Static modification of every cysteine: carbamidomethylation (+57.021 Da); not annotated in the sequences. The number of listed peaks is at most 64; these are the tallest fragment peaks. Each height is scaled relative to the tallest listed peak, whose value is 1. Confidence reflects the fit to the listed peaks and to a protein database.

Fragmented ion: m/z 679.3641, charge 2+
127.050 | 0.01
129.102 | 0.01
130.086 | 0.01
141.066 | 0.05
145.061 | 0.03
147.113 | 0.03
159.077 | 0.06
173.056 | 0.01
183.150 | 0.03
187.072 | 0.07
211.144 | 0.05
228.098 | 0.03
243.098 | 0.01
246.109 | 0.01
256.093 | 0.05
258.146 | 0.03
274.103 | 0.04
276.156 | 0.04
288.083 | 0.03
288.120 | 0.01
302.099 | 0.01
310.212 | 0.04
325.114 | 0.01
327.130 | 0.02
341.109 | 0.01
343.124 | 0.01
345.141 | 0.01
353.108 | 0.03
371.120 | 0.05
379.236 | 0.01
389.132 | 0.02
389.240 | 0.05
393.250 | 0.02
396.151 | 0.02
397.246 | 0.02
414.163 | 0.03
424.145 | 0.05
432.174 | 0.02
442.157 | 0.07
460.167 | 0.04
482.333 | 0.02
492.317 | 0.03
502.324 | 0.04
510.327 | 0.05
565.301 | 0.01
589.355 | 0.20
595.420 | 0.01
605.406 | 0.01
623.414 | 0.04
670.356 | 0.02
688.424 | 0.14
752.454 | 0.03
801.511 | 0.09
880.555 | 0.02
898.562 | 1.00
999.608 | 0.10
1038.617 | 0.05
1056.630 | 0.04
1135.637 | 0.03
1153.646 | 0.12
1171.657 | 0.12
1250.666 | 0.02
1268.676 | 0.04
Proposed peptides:
1. ADDGTPLVSLLEK (0.99)
Modified residues: none | Elemental formula: C59H100N14O22 | Calculated monoisotopic mass: 1356.7137 Da | Intensity explained: 82% | Cleavages seen: 11 of 12 | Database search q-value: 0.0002 | Taxon: Trichoplusia ni | Neutral mass: 1356.714 Da | Order not fixed by the main ion series: A1-D2
Peak assignments:
* 147.11 = y(1)
* 276.16 = y(2)
* 389.24 = y(3)
* 502.32 = y(4)
* 589.36 = y(5)
* 688.42 = y(6)
* 801.51 = y(7)
* 898.56 = y(8)
* 999.61 = y(9)
* 1056.63 = y(10)
* 1171.66 = y(11)
* 187.07 = b(2)
* 302.10 = b(3)
* 460.17 = b(5)
* 129.10 = y(1)-18
* 130.09 = y(1)-17
* 258.15 = y(2)-18
* 880.56 = y(8)-18
* 1038.62 = y(10)-18
* 1153.65 = y(11)-18
* 1268.68 = y(12)-18
* 341.11 = b(4)-18
* 442.16 = b(5)-18
* 159.08 = a(2)
* 274.10 = a(3)
* 432.17 = a(5)
* 670.36 = parent-18(2+)
* 145.06 = internal-DG-28
* 173.06 = internal-DG
* 183.15 = internal-PL-28
* 211.14 = internal-PL
* 288.08 = internal-DDG
* 310.21 = internal-PLV
* 389.13 = internal-DDGT
* 397.25 = internal-PLVS
* 510.33 = internal-PLVSL
* 623.41 = internal-PLVSLL

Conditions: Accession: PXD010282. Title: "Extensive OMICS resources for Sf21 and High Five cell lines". Organisms in this study: Spodoptera frugiperda and Trichoplusia ni. The enzyme used for digestion was trypsin. Note that fragments of known charge are reported as if singly charged.